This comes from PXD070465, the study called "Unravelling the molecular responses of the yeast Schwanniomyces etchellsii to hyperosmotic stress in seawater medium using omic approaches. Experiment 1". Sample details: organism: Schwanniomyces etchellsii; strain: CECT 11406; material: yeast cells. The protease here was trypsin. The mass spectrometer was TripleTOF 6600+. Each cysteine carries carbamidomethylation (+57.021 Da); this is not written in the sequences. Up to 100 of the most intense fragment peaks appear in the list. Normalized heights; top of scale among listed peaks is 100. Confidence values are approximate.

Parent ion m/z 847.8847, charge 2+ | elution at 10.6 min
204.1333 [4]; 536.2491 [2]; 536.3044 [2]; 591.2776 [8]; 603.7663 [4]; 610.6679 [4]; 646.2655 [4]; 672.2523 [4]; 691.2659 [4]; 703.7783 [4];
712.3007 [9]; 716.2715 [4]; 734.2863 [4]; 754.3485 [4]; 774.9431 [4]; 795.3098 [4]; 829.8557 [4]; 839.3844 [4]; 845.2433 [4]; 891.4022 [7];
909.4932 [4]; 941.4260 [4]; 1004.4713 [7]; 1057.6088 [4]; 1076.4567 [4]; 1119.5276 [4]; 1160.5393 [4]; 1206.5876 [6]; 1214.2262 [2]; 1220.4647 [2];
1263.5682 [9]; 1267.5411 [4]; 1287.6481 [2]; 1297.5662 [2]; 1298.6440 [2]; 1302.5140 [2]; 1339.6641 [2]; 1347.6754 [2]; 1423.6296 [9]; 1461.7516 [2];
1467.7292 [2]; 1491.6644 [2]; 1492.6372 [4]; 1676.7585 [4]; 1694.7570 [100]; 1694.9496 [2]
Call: TGICGSDIHYYSHGK
Reliability: very strong, 99%
Modified residues: only the fixed ones | Elemental formula: C73H107N21O24S | Bonds covered: 9 of 14 | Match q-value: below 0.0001 | Observed mass: 1693.755 Da
Fragment annotation:
* 204.1333 = y2
* 591.2776 = y5
* 691.2659 = b7
* 712.3007 = y12²⁺
* 754.3485 = y6
* 839.3844 = prec-NH3²⁺
* 891.4022 = y7
* 941.4260 = b9
* 1119.5276 = y9
* 1263.5682 = y11
* 1267.5411 = b11
* 1423.6296 = y12
* 1694.7570 = prec